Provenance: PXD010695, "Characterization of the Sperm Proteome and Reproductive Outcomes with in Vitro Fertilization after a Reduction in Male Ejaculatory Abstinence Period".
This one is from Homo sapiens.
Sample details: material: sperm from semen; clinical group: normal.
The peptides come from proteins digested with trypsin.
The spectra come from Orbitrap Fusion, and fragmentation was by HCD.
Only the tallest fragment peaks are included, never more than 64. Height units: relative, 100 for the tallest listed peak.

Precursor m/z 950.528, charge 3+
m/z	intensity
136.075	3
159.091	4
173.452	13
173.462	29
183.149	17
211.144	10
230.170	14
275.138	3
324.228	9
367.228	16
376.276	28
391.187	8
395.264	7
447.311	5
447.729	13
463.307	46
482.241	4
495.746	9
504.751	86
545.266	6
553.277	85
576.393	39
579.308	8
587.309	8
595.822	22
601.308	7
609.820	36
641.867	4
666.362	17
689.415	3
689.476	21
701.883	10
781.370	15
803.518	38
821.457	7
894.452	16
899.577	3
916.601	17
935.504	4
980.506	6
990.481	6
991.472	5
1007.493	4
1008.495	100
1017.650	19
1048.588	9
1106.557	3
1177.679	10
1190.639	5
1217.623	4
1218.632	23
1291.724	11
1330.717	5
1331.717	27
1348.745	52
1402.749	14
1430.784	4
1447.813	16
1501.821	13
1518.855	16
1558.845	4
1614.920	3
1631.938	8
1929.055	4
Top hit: (tmt)-HPDSDLNPILAVGNC(cam)TLNLLSK(tmt) - confident
PTMs: a TMT 6/10/11-plex tag on the N-terminus, carbamidomethylation on C15 and a TMT 6/10/11-plex tag on K22; Elemental formula: C119[13C]8H211N31[15N]2O38S; Share of listed intensity explained: 87%; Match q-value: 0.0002; Species: Homo sapiens; Measured neutral mass: 2848.562 Da; Order taken from the database: P2-D3, S4-D5
Fragment assignments: [(183.15, "int. PI-CO"), (211.14, "int. PI"), (230.17, "cleaved tag"), (324.23, "int. PIL"), (367.23, "b1"), (376.28, "y1"), (391.19, "b5²⁺"), (395.26, "int. PILA"), (447.73, "b6²⁺"), (463.31, "y2"), (495.75, "b7-H2O²⁺"), (504.75, "b7²⁺"), (553.28, "b8²⁺"), (576.39, "y3"), (579.31, "b3"), (601.31, "b9-NH3²⁺"), (609.82, "b9²⁺"), (666.36, "b10²⁺"), (689.48, "y4"), (701.88, "b11²⁺"), (781.37, "b5"), (803.52, "y5"), (894.45, "b6"), (899.58, "y6-NH3"), (916.60, "y6"), (980.51, "a7"), (990.48, "b7-H2O"), (991.47, "b7-NH3"), (1008.50, "b7"), (1017.65, "y7"), (1177.68, "y8"), (1190.64, "a9"), (1218.63, "b9"), (1291.72, "y9"), (1331.72, "b10"), (1348.75, "y10"), (1402.75, "b11"), (1430.78, "y11-NH3"), (1447.81, "y11"), (1501.82, "b12"), (1518.86, "y12"), (1558.85, "b13"), (1614.92, "y13-NH3"), (1631.94, "y13")]